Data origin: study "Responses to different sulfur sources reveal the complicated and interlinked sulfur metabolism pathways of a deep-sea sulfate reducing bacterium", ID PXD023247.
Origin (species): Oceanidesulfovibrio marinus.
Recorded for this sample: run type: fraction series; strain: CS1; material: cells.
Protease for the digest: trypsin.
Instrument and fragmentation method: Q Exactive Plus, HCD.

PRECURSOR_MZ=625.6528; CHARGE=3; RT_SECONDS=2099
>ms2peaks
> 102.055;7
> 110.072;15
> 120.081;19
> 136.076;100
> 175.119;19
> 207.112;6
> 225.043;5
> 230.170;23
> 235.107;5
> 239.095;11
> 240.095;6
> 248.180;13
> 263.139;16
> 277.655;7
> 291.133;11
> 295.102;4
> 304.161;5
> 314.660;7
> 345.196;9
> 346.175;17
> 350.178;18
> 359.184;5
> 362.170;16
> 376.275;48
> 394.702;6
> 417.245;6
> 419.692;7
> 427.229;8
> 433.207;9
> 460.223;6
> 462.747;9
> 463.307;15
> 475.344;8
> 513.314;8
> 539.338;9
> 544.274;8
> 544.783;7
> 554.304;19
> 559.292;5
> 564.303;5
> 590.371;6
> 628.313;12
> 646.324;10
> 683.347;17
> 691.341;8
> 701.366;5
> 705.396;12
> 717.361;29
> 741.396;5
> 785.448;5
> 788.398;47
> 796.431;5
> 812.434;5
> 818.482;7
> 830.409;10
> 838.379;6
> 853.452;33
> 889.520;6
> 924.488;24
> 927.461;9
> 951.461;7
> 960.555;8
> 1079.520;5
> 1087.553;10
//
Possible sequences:
  (+229.16)-N(+0.98)DVSAAYAGIEHLER (very strong)
Elemental formula: C78[13C]4H128N21[15N]O28; Monoisotopic mass: 1873.9373 Da; Explained intensity: 56%; Cleavages seen: 14 of 14
Fragment annotation:
E immonium	102.055
H immonium	110.072
Y immonium	136.076
y1	175.119
internal AY-28	207.112
intact tag	230.170
internal AY	235.107
y4^2+	277.655
y2	304.161
b1	345.196
y3	417.245
y7^2+	427.229
b2	460.223
y8^2+	462.747
y9^2+	544.274
y4	554.304
b3	559.292
b4-18	628.313
b4	646.324
y5	683.347
b5	717.361
b6	788.398
y6	796.431
y7	853.452
y8	924.488
b7	951.461
b9	1079.520
y9	1087.553